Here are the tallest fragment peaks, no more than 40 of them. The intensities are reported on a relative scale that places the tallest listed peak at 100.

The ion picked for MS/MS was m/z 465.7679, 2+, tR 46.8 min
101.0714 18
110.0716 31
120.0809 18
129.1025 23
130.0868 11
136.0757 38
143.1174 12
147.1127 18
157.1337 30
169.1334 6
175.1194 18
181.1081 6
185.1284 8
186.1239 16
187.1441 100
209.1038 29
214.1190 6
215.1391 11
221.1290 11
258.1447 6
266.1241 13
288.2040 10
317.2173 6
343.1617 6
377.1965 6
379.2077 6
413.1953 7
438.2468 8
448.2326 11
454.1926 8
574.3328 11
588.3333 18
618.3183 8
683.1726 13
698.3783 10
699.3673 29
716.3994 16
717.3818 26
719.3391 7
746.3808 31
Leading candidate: TLQGVDAVK, probability 99%
Molecular formula: C40H71N11O14; Calculated mass: 929.5182 Da; Matched intensity: 40%; Neutral mass: 929.521 Da; Termini: one end was not made by the enzyme; Order not shown by the fragments: T1-L2, G4-D6, A7-V8
Peak identities: 101.0714 imm Q, 129.1025 y1-H2O, 130.0868 y1-NH3, 147.1127 y1, 187.1441 a2, 215.1391 b2, 317.2173 y3, 343.1617 internal GVDA, 588.3333 y6, 698.3783 y7-H2O, 699.3673 y7-NH3, 716.3994 y7

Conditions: Peptides were generated by digestion with trypsin. Tandem mass spectra were obtained by HCD.